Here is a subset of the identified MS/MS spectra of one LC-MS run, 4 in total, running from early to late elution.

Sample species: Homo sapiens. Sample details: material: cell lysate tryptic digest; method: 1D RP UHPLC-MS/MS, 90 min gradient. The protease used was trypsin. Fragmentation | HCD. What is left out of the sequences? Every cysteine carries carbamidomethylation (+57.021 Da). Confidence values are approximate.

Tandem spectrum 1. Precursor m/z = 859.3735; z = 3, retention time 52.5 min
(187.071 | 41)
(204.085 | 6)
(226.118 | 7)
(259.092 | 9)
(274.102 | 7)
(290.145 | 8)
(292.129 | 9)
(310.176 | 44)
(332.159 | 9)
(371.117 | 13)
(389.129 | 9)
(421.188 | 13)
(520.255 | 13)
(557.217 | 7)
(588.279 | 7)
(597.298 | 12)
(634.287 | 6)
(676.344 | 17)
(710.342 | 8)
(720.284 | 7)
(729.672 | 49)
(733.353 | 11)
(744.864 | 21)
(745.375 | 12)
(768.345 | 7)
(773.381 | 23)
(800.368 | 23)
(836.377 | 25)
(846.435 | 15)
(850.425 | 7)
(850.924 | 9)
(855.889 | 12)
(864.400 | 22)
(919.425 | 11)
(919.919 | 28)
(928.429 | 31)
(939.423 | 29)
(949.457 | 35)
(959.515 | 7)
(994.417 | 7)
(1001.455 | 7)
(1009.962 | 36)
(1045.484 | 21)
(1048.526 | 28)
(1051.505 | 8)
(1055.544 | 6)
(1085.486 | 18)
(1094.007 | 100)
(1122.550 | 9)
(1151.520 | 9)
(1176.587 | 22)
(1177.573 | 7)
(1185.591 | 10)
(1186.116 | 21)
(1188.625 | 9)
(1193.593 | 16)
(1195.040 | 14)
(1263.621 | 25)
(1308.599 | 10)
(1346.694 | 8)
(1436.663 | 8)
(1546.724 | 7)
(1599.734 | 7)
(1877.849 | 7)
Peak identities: 310.176 y2; 710.342 y5; 1051.505 y8; 1122.550 y9; 1193.593 y10; 597.298 y10(2+); 1308.599 y11; 1436.663 y12; 1599.734 y13; 800.368 y13(2+); 864.400 y14(2+); 928.429 y15(2+); 1009.962 y16(2+); 1045.484 y17(2+); 1094.007 y18(2+); 1151.520 y19(2+); 1195.040 y20(2+); 187.071 b2; 274.102 b3; 389.129 b4; 557.217 b6; 720.284 b7; 855.889 y14-NH3(2+); 919.425 y15-H2O(2+); 919.919 y15-NH3(2+); 1001.455 y16-NH3(2+); 1085.486 y18-NH3(2+); 371.117 b4-H2O; 292.129 internal-YQ; 332.159 internal-PAY; 588.279 internal-PAYQQ
ID: GESDPAYQQYQDAANNLREDYK as its M+1 isotope
Match probability: 90%
Chemical formula: C109H159N31O42

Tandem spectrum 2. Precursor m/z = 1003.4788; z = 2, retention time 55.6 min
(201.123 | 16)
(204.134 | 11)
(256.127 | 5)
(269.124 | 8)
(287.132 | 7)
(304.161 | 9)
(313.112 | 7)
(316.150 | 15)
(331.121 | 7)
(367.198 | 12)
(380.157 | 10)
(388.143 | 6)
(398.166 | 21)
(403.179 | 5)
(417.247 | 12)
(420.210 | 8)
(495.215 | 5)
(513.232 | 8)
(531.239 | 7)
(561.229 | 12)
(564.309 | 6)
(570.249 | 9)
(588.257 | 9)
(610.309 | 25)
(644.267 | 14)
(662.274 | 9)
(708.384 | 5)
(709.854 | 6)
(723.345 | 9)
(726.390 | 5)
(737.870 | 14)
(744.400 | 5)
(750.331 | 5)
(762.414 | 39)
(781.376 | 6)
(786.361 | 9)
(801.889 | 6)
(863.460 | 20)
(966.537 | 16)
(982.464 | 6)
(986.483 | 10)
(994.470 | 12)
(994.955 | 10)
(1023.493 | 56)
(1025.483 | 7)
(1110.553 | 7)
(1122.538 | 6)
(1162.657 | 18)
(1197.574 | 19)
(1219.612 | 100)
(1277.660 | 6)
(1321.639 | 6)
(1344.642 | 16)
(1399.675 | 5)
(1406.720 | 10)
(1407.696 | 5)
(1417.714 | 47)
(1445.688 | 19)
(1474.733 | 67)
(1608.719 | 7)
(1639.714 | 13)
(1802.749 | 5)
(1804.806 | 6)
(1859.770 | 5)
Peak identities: 304.161 y2; 417.247 y3; 564.309 y4; 762.414 y6; 863.460 y7; 1023.493 y8; 1219.612 y10; 610.309 y10(2+); 1417.714 y12; 1474.733 y13; 737.870 y13(2+); 201.123 b2; 316.150 b3; 403.179 b4; 531.239 b5; 588.257 b6; 786.361 b8; 287.132 y2-NH3; 744.400 y6-H2O; 513.232 b5-H2O; 570.249 b6-H2O; 994.470 p-NH3(2+); 256.127 internal-GPT; 388.143 internal-DSQG
ID: TVDSQGPTPVCTPTFLER as its M+1 isotope
Match probability: 90%
Chemical formula: C86H137N23O30S

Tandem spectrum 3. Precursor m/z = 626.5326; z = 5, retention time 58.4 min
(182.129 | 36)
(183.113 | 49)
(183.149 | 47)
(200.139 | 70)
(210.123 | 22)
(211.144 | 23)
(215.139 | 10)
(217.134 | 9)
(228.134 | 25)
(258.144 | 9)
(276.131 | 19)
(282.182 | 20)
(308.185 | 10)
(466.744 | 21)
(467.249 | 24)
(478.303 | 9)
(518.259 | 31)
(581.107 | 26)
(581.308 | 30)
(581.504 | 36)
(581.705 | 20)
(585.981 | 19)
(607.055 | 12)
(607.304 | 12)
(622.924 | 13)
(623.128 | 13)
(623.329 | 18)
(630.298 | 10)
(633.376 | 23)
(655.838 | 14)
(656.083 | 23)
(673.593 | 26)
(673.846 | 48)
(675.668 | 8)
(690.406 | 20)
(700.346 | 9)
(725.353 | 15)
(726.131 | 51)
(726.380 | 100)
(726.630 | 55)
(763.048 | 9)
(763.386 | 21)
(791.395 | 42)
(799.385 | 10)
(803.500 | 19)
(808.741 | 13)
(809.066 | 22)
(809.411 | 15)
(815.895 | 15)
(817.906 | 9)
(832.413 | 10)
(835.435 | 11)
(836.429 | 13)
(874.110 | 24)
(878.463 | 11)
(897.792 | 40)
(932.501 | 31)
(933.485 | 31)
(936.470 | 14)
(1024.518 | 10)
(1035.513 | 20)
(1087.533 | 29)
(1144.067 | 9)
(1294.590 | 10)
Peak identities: 690.406 y6; 803.500 y7; 878.463 y16(2+); 585.981 y16(3+); 1087.533 y20(2+); 725.353 y20(3+); 1144.067 y21(2+); 763.048 y21(3+); 808.741 y22(3+); 874.110 y24(3+); 897.792 y25(3+); 581.107 y27(5+); 228.134 b2; 936.470 b18(2+); 258.144 y2-H2O; 1035.513 y19-NH3(2+); 210.123 b2-H2O; 200.139 a2; 622.924 p-H2O(5+); 623.128 p-NH3(5+); 282.182 internal-PIA; 478.303 internal-PIAPV; 581.308 y27(5+) iso1; 581.504 y27(5+) iso2; 581.705 y27(5+) iso3; 623.329 p-NH3(5+) iso1; 763.386 y21(3+) iso1
ID: QVPIAPVHLSSEDGGDRLSTHELTSLLEK
Match probability: 90%
Chemical formula: C135H222N38O47
Error: +3.7 ppm

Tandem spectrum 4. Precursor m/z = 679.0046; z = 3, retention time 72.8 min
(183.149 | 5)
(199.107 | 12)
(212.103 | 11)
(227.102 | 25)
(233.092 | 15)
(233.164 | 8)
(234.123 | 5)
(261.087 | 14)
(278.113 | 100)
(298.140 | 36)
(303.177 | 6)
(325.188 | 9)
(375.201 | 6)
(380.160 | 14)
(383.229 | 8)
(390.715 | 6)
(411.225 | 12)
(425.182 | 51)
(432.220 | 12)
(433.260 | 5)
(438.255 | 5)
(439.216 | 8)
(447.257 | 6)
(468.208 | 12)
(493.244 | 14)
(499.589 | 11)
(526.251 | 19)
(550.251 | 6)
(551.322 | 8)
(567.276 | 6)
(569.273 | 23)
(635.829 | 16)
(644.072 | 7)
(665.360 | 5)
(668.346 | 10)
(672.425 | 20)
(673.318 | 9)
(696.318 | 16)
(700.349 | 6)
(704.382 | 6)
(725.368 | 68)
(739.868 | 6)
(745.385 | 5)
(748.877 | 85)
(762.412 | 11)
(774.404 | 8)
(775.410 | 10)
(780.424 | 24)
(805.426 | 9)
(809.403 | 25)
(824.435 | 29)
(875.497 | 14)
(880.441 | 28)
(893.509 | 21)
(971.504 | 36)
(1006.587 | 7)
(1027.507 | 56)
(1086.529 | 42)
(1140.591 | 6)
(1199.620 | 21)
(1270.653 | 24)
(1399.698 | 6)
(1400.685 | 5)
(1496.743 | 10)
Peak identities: 432.220 y3; 569.273 y4; 668.346 y5; 725.368 y6; 824.435 y7; 971.504 y8; 1086.529 y9; 1199.620 y10; 1270.653 y11; 635.829 y11(2+); 1399.698 y12; 700.349 y12(2+); 1496.743 y13; 748.877 y13(2+); 805.426 y14(2+); 278.113 b2; 425.182 b3; 739.868 y13-H2O(2+); 261.087 b2-NH3; 199.107 internal-PE-CO; 227.102 internal-PE; 298.140 internal-PEA; 375.201 internal-NFL; 411.225 internal-LPEA; 526.251 internal-PEALD; 673.318 internal-PEALDF
ID: YNFLPEALDFVGVHQER as its M+1 isotope
Match probability: 90%
Chemical formula: C94H136N24O27